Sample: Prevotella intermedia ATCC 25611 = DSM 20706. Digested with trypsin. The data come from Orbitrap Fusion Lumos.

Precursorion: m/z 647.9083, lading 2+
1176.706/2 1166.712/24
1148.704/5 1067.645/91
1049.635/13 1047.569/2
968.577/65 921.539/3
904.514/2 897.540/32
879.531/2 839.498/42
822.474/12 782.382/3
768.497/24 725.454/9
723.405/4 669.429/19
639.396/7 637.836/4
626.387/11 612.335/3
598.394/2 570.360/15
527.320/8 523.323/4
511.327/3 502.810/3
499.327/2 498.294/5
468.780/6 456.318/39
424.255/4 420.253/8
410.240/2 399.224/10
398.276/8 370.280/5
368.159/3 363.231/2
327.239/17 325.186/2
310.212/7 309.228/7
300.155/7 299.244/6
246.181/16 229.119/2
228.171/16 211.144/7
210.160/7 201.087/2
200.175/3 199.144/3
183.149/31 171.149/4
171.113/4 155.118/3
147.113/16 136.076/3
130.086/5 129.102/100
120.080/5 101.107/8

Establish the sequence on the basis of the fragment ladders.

The precursor at m/z 647.9083, charge 2+, has a neutral mass of 1293.802 Da.

Stepping through the y ions from the C-terminus, beginning from water plus a proton (19.018):
y1 147.113: +128.095 = K
y2 246.181: +99.068 = V
y4 456.318: +210.137 = a gap that fits L/I + P (order open)
y5 570.360: +114.042 = N
y6 669.429: +99.069 = V
y7 768.497: +99.068 = V
y8 897.540: +129.043 = E
y9 968.577: +71.037 = A
y10 1067.645: +99.068 = V
y11 1166.712: +99.067 = V
Subtract the last y ion from the whole peptide (MH+): 128.10 = K

b ladder, starting at 1.007 for a proton, read from the N-terminus:
b2 228.171: +227.164 = a gap that fits K + V (order open)
b3 327.239: +99.068 = V
b4 398.276: +71.037 = A
b5 527.320: +129.044 = E
b6 626.387: +99.067 = V
b7 725.454: +99.067 = V
b8 839.498: +114.044 = N
b10 1049.635: +210.137 = a gap that fits L/I + P (order open)
b11 1148.704: +99.069 = V
Delta mass, final b ion to full peptide (MH+ minus water): 128.09 = K

Together the steps give KVVAEVVN(210.137 Da)VK, with each open stretch written as its mass.

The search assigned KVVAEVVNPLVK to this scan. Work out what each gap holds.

PL weighs 210.137, for the gap of 210.137.
The peptide's calculated mass is 1293.802 Da.

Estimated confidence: 0.99
Ions assigned: 147.113 y1, 246.181 y2, 456.318 y4, 570.360 y5, 669.429 y6, 768.497 y7, 897.540 y8, 968.577 y9, 1067.645 y10, 1166.712 y11, 228.171 b2, 327.239 b3, 398.276 b4, 527.320 b5, 626.387 b6, 725.454 b7, 363.231 b7++, 839.498 b8, 420.253 b8++, 468.780 b9++, 1049.635 b10, 1148.704 b11, 129.102 y1-H2O, 130.086 y1-NH3, 879.531 y8-H2O, 210.160 b2-H2O, 211.144 b2-NH3, 309.228 b3-H2O, 310.212 b3-NH3, 822.474 b8-NH3, 101.107 a1, 200.175 a2, 299.244 a3, 370.280 a4, 499.327 a5, 598.394 a6, 639.396 parent-NH3++, 171.113 internal VA, 171.149 internal VV-CO, 199.144 internal VV, 201.087 internal AE, 229.119 internal EV, 300.155 internal VAE, 325.186 internal NPL, 399.224 internal VVAE, 410.240 internal VVNP, 424.255 internal VNPL